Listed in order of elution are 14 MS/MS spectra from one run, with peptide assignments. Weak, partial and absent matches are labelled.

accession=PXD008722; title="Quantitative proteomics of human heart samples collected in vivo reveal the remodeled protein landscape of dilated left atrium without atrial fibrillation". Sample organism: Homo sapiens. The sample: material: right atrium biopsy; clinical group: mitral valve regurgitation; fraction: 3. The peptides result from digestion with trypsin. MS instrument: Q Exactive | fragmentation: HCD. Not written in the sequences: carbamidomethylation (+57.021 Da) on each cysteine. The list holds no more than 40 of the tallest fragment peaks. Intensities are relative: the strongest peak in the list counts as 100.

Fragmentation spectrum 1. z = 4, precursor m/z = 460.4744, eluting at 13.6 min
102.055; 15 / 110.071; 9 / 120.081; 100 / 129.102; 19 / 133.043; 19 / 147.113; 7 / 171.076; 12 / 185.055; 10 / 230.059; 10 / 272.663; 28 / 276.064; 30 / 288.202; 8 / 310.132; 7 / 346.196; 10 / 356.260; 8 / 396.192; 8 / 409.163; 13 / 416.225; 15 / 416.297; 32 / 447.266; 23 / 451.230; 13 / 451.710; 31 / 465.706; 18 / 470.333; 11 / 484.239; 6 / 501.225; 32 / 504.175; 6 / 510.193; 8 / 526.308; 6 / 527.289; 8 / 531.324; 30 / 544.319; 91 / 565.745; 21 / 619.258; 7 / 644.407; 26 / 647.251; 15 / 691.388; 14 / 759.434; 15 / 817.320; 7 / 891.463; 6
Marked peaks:
mz,ion
147.113,y1
447.266,y4
544.319,y5
272.663,y5^2
691.388,y6
346.196,y6^2
891.463,y8
129.102,y1-18
526.308,y5-18
527.289,y5-17
510.193,b5-18
647.251,b6-18
817.320,b8-18
409.163,b8-18^2
465.706,b9-18^2
501.225,b10-18^2
565.745,b11-18^2
102.055,a1
171.076,internal-P[+15.9949]G
484.239,internal-P[+15.9949]GIAE
110.071,Imm-H
120.081,Imm-F
Call: ESSSHHP[+15.9949]GIAEFPSRGK
Reliability: 35%
Precursor neutral mass: 1837.868 Da

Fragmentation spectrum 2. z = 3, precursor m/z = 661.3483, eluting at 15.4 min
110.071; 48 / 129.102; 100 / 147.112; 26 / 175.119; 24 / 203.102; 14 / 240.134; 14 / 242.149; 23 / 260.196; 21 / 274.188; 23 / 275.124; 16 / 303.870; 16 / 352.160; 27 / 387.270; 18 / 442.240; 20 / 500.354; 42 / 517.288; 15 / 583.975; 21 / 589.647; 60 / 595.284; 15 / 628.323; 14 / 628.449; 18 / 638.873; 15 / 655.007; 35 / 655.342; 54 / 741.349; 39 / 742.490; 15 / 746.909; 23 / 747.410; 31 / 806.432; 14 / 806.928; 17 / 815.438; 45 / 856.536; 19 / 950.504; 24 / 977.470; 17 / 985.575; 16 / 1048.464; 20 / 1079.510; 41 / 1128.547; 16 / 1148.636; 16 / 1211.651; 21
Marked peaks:
mz,ion
175.119,y1
274.188,y2
387.270,y3
500.354,y4
628.449,y5
742.490,y6
856.536,y7
985.575,y8
1148.636,y9
638.873,y10^2
746.909,y12^2
815.438,y13^2
589.647,y14^3
352.160,b3
741.349,b12^2
806.432,y13-18^2
806.928,y13-17^2
655.007,parent-18^3
655.342,parent-17^3
275.124,internal-HH
110.071,Imm-H
747.410,y12^2 M+1
Call: VDHHTDKYENNKLIVR isolated at M+1
Reliability: 99%
Formula: C86H137N27O27
Bonds covered: 13 of 15
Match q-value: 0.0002
Precursor neutral mass: 1981.023 Da (M+1 peak)
Residues the ladder does not order: V1-D2, T5-D6

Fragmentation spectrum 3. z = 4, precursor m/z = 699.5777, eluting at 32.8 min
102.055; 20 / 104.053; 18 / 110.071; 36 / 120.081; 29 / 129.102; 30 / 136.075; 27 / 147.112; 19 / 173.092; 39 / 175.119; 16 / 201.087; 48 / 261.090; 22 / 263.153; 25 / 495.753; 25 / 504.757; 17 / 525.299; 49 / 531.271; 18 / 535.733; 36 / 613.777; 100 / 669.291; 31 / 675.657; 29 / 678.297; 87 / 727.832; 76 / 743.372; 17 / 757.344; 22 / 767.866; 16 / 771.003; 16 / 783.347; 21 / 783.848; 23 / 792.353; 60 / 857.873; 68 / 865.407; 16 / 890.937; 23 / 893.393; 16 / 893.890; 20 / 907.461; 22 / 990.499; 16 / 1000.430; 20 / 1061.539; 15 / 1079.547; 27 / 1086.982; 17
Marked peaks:
mz,ion
175.119,y1
525.299,y4
263.153,y4^2
535.733,y9^2
613.777,y11^2
678.297,y12^2
727.832,y13^2
792.353,y14^2
857.873,y15^2
893.393,y16^2
1086.982,y20^2
201.087,b2
907.461,b9
504.757,b10^2
1079.547,b11
669.291,y12-18^2
783.347,y14-18^2
783.848,y14-17^2
990.499,b10-18
495.753,b10-18^2
1061.539,b11-18
531.271,b11-18^2
173.092,a2
261.090,internal-ME
102.055,Imm-E
104.053,Imm-M
110.071,Imm-H
893.890,y16^2 M+1
Call: AELAVHSAQTAMEVEGVGEDEDHRGR isolated at M+2
Reliability: 99%
Formula: C113H181N37O44S
Bonds covered: 12 of 25
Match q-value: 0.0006
Precursor neutral mass: 2794.282 Da (M+2 peak)
Residues the ladder does not order: A1-E2, L3-H6, S7-Q9, G16-V17, G18-D22, H23-G25

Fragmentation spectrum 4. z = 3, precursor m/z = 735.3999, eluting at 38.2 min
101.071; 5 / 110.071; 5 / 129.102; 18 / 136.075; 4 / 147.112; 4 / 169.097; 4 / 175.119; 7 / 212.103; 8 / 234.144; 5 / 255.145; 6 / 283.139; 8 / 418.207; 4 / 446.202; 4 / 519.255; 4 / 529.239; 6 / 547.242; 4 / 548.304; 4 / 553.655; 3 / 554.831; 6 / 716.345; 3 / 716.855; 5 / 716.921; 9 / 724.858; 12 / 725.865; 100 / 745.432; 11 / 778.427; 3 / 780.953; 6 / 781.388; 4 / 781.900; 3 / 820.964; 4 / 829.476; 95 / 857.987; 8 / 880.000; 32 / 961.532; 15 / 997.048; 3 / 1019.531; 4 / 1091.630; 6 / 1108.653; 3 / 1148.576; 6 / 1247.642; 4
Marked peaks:
mz,ion
175.119,y1
1108.653,y10
554.831,y10^2
716.921,y13^2
745.432,y14^2
780.953,y15^2
829.476,y16^2
880.000,y17^2
961.532,y18^2
997.048,y19^2
212.103,b3
283.139,b4
446.202,b5
1091.630,y10-17
820.964,y16-17^2
529.239,b6-18
255.145,a4
418.207,a5
169.097,internal-PA
101.071,Imm-Q
136.075,Imm-Y
Call: GGPAYTPAGPQVPPLAR[+14.0157]GTVQR
Reliability: 35%
Precursor neutral mass: 2203.178 Da

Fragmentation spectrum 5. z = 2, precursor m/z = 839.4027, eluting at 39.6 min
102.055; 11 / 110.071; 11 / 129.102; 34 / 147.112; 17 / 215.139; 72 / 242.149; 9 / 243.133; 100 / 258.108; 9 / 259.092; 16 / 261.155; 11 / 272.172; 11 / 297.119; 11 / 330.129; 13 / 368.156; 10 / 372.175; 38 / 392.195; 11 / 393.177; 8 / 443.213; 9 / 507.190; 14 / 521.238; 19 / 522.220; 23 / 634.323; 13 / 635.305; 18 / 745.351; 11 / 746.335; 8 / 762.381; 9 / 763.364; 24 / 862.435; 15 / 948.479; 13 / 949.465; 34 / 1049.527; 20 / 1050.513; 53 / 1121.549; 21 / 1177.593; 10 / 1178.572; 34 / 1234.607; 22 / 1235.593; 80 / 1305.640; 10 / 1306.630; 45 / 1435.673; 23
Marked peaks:
mz,ion
147.112,y1
261.155,y2
392.195,y3
521.238,y4
634.323,y5
763.364,y6
862.435,y7
949.465,y8
1050.513,y9
1121.549,y10
1178.572,y11
1235.593,y12
1306.630,y13
1435.673,y14
243.133,b2
372.175,b3
443.213,b4
129.102,y1-18
745.351,y6-18
746.335,y6-17
215.139,a2
258.108,internal-EAG
259.092,internal-EE
330.129,internal-EEA
102.055,Imm-E
Call: LEEAGGATSVQ[+0.9840]IEMNK
Reliability: 65%
Not ruled out: LEEAGGATSVQIEMN[+0.9840]K - 20%
These differ only in where the modification sits.
Precursor neutral mass: 1676.791 Da

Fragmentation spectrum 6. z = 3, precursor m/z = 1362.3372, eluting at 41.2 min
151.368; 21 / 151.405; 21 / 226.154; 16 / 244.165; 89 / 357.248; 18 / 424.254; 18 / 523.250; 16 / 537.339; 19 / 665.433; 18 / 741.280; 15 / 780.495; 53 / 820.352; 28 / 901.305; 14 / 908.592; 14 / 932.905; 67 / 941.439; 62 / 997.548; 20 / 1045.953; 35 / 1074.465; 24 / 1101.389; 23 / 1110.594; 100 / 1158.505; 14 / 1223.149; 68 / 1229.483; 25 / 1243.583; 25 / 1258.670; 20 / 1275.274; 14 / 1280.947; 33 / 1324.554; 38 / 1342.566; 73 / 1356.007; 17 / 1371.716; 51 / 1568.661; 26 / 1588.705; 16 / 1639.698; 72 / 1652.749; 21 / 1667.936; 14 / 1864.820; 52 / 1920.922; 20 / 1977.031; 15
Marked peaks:
mz,ion
244.165,y2
357.248,y3
780.495,y7
908.592,y8
1667.936,y15
997.548,y19^2
1110.594,y21^2
1223.149,y23^2
1258.670,y24^2
1371.716,y26^2
741.280,b7
901.305,b8
1101.389,b10
1229.483,b11
1342.566,b12
1568.661,b14
1639.698,b15
820.352,b15^2
1864.820,b17
932.905,b17^2
1045.953,b19^2
1074.465,b20^2
1158.505,b22^2
1588.705,b30^2
1652.749,b31^2
1920.922,b36^2
226.154,y2-18
1324.554,b12-18
1356.007,parent-18^3
424.254,internal-PLNV
523.250,internal-PEAPQ
537.339,internal-PLNVI
Call: GCTMGPHCAEKLPEAPQPEGPATSSSLQEQKPLNVIPK isolated at M+1
Reliability: 90%
Formula: C174H283N49O58S3
Bonds covered: 16 of 37
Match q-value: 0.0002
Precursor neutral mass: 4083.990 Da (M+1 peak)
Residues the ladder does not order: G1-H7, A9-E10, P13-E14, P16-Q17, P18-E19, P21-A22, S24-Q30, P32-V35, P37-K38

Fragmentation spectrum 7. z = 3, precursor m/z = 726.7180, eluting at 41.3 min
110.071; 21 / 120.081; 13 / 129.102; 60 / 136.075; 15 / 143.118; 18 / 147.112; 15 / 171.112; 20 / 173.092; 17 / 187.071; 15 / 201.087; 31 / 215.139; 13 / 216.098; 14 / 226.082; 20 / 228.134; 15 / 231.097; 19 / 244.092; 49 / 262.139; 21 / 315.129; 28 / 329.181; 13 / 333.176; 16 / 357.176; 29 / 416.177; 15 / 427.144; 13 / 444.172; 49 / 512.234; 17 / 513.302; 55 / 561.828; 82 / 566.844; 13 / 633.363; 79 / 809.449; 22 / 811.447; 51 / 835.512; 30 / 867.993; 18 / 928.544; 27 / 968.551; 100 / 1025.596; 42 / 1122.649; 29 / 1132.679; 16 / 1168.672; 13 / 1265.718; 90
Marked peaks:
mz,ion
262.139,y2
333.176,y3
968.551,y9
1168.672,y11
1265.718,y12
633.363,y12^2
811.447,y16^2
867.993,y17^2
201.087,b2
315.129,b3
444.172,b4
513.302,y5-18
427.144,b4-17
173.092,a2
416.177,a4
143.118,internal-IG-28
171.112,internal-IG
187.071,internal-GE
216.098,internal-EN-28
226.082,internal-EN-18
228.134,internal-GIG
244.092,internal-EN
357.176,internal-NEI
Call: AENEIGIGEPSLPSRPVVAKD
Reliability: 90%
Formula: C94H156N26O33
Error: -0.3 ppm
Bonds covered: 9 of 20
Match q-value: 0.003
Precursor neutral mass: 2177.132 Da
Peptide ends: one end was not made by the enzyme
Residues the ladder does not order: A1-E2, G6-E9, S11-L12, P13-V18, K20-D21

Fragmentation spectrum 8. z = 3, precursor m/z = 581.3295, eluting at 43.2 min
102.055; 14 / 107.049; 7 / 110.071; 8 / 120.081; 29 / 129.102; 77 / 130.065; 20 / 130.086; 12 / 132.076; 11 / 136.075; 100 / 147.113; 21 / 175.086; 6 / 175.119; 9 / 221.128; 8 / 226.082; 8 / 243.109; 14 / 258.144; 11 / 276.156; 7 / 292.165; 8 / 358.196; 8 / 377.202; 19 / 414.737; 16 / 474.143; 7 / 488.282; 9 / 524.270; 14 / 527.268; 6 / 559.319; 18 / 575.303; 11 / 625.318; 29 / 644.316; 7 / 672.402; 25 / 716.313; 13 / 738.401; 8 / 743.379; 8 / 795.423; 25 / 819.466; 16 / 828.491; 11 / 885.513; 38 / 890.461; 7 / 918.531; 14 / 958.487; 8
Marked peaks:
mz,ion
175.119,y1
488.282,y4
559.319,y5
672.402,y6
828.491,y8
885.513,y9
743.379,b8
102.055,Imm-E
Call: GRDKGSAALGGVLALAER isolated at M+1
Reliability: 90%
Formula: C73H129N25O24
Bonds covered: 7 of 17
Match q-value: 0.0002
Precursor neutral mass: 1740.967 Da (M+1 peak)
Residues the ladder does not order: G1-A8, G11-V12, L15-E17

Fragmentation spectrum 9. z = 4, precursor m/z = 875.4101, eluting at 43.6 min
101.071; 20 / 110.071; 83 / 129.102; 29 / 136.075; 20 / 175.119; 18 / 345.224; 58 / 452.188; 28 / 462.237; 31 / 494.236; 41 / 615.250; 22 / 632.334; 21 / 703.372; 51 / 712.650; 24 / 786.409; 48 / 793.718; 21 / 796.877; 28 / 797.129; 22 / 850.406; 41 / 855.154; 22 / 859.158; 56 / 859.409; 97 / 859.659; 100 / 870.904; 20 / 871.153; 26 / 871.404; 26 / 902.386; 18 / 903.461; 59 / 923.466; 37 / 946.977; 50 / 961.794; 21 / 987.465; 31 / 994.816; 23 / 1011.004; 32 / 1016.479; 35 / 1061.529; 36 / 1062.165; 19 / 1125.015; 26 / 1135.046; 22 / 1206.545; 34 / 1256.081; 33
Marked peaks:
mz,ion
175.119,y1
345.224,y3
632.334,y6
703.372,y7
850.406,y8
987.465,y9
494.236,y9^2
961.794,y25^3
452.188,b4
615.250,b5
712.650,b18^3
1125.015,b19^2
1206.545,b20^2
1256.081,b21^2
786.409,y8-64
923.466,y9-64
462.237,y9-64^2
859.158,parent-64^4
870.904,parent-17^4
101.071,Imm-Q
110.071,Imm-H
136.075,Imm-Y
859.409,parent-64^4 M+1
859.659,parent-64^4 M+2
871.153,parent-17^4 M+1
871.404,parent-17^4 M+2
Call: DAQHYGGWEHRDVHNIYGLYVHM[+15.9949]ATADGLR isolated at M+1
Reliability: 90%
Formula: C154H221N47O46S
Bonds covered: 11 of 29
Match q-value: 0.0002
Precursor neutral mass: 3497.611 Da (M+1 peak)
Residues the ladder does not order: D1-H4, G6-G18, T25-D27, G28-L29

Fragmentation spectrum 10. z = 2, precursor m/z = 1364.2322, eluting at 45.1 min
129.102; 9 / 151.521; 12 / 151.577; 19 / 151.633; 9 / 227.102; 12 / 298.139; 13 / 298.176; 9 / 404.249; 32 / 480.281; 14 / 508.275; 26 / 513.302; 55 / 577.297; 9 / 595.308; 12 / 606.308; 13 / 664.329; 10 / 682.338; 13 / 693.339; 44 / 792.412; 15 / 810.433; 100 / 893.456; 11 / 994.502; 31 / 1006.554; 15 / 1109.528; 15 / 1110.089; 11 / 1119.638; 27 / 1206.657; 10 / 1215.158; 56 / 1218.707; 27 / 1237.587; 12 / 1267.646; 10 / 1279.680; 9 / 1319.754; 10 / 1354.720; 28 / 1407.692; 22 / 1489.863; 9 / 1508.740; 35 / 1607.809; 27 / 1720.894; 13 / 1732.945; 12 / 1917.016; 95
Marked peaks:
mz,ion
404.249,y4
606.308,y6
693.339,y7
792.412,y8
893.456,y9
994.502,y10
1109.528,y11
1237.587,y12
1407.692,y14
1508.740,y15
1607.809,y16
1720.894,y17
1917.016,y19
1110.089,y22^2
1215.158,y24^2
1279.680,y25^2
298.139,b3
508.275,b5
595.308,b6
682.338,b7
810.433,b8
1006.554,b10
1119.638,b11
1218.707,b12
1319.754,b13
1489.863,b15
1732.945,b17
129.102,y1-18
577.297,b6-18
664.329,b7-18
480.281,a5
1354.720,parent-18^2
227.102,internal-PE
298.176,internal-PIS
513.302,internal-PISSK
Call: APEPISSKPVIVTGLQDTTVSSDSVAK isolated at M+1
Reliability: 99%
Formula: C118H200N30O43
Bonds covered: 18 of 26
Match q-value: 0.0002
Precursor neutral mass: 2726.450 Da (M+1 peak)
Residues the ladder does not order: A1-P2, P4-I5, P9-V10, G14-L15, S22-D23, S24-K27

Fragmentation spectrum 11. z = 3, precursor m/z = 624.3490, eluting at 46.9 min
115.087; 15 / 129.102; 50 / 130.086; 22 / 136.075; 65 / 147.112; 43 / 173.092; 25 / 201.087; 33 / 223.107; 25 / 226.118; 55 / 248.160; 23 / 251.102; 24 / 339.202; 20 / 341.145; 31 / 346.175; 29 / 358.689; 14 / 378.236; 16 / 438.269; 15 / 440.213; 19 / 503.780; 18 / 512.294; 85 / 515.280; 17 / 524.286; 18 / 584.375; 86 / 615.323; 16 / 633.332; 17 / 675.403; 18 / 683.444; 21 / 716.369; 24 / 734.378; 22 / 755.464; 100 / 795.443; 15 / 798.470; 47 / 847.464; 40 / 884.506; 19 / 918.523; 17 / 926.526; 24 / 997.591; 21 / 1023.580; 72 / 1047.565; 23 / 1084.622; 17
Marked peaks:
mz,ion
147.112,y1
584.375,y5
683.444,y6
798.470,y7
926.526,y8
1023.580,y9
512.294,y9^2
633.332,b5
734.378,b6
847.464,b7
129.102,y1-18
130.086,y1-17
503.780,y9-17^2
226.118,b2-17
339.202,b3-17
615.323,b5-18
716.369,b6-18
358.689,b6-18^2
341.145,internal-PQD
438.269,internal-VPQL
440.213,internal-PQDV
136.075,Imm-Y
Call: NKLNYTLPQDVPQLVK isolated at M+1
Reliability: 90%
Formula: C85H140N22O25
Bonds covered: 8 of 15
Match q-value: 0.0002
Precursor neutral mass: 1870.025 Da (M+1 peak)
Residues the ladder does not order: N1-Y5, P12-V15

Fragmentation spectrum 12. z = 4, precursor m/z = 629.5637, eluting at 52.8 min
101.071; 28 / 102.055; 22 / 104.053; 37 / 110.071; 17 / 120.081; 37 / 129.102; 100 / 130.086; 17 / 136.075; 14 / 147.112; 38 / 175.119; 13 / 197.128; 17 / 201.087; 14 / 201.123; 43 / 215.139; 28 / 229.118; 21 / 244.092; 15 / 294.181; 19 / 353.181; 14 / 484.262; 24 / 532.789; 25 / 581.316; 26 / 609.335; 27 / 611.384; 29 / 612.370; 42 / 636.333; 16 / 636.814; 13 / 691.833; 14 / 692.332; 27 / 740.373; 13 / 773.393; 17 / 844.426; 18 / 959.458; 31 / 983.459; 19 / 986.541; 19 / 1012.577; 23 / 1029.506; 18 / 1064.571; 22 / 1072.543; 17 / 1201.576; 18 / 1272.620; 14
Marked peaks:
mz,ion
147.112,y1
294.181,y2
636.333,y5
773.393,y6
844.426,y7
959.458,y8
1072.543,y9
1201.576,y10
1272.620,y11
636.814,y11^2
129.102,y1-18
130.086,y1-17
691.833,y12-18^2
692.332,y12-17^2
609.335,b5-18
740.373,b6-18
983.459,b8-18
102.055,a1
215.139,a2
201.087,internal-AE
201.123,internal-DI-28
229.118,internal-DI
244.092,internal-QD
101.071,Imm-Q
104.053,Imm-M
110.071,Imm-H
120.081,Imm-F
Call: ELKQQMQDIQAEIDAHNDIFK isolated at M+1
Reliability: 90%
Formula: C108H172N30O37S
Bonds covered: 9 of 20
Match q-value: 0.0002
Precursor neutral mass: 2514.226 Da (M+1 peak)
Residues the ladder does not order: E1-Q10, N17-I19

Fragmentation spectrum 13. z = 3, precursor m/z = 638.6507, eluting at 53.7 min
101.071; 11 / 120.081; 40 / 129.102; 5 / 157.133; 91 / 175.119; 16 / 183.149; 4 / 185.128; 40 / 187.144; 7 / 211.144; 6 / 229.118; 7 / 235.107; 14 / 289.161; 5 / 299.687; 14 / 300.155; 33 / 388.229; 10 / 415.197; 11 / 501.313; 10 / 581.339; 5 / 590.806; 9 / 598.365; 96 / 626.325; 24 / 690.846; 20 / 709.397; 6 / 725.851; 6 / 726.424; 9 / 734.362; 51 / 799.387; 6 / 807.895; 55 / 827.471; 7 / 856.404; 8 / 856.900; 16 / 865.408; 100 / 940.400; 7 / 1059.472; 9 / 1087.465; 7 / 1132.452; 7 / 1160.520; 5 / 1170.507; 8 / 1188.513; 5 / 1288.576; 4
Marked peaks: nothing assigned
Call: unknown
Precursor neutral mass: 1912.930 Da

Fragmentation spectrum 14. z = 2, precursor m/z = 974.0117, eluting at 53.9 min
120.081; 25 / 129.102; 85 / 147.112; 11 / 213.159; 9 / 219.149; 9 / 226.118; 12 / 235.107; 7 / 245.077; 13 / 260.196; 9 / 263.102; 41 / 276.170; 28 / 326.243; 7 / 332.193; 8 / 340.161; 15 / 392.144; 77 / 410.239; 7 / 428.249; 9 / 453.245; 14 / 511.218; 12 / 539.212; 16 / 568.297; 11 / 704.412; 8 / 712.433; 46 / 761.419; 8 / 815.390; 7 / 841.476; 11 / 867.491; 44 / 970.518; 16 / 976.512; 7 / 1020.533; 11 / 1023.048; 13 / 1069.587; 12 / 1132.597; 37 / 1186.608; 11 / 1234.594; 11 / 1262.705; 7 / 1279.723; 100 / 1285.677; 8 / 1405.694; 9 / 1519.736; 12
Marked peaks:
mz,ion
147.112,y1
332.193,y4
867.491,y9
1186.608,y11
1285.677,y12
761.419,b7
129.102,y1-18
226.118,b2-18
120.081,Imm-F
Call: KDSAFLVW[+3.9949]EPPIIDGGAK
Reliability: 40%
Precursor neutral mass: 1946.009 Da